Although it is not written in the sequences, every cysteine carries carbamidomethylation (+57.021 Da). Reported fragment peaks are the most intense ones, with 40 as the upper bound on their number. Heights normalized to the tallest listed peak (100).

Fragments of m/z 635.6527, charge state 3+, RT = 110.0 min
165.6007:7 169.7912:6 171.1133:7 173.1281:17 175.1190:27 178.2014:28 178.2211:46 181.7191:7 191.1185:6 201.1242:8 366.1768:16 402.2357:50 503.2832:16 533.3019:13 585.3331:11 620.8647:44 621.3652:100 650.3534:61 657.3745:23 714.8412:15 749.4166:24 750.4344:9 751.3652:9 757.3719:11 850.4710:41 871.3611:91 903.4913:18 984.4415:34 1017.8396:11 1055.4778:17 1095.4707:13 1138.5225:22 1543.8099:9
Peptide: DIHFEGGDIATVFTPSAK
Chance of being right: 90%
Modified residues: none
Calculated monoisotopic mass: 1903.9316 Da
Error: +2.5 ppm
Backbone bonds with an ion: 8 of 17
Neutral mass: 1903.936 Da
Identified fragments: y4 at 402.2357, y5 at 503.2832, y6 at 650.3534, y7 at 749.4166, y8 at 850.4710, b3 at 366.1768, b8 at 871.3611, b9 at 984.4415, b10 at 1055.4778, y9-H2O at 903.4913, b11-H2O at 1138.5225, a2 at 201.1242

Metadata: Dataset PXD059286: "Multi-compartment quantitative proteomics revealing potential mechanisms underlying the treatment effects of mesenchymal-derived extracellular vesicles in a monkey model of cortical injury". Biological source: Macaca mulatta. The sample: material: depleted plasma; health: cortical injury of primary motor cortex; time: 14 days after injury (before second infusion). Digestion: trypsin. Data were collected with HCD fragmentation on Orbitrap Fusion Lumos.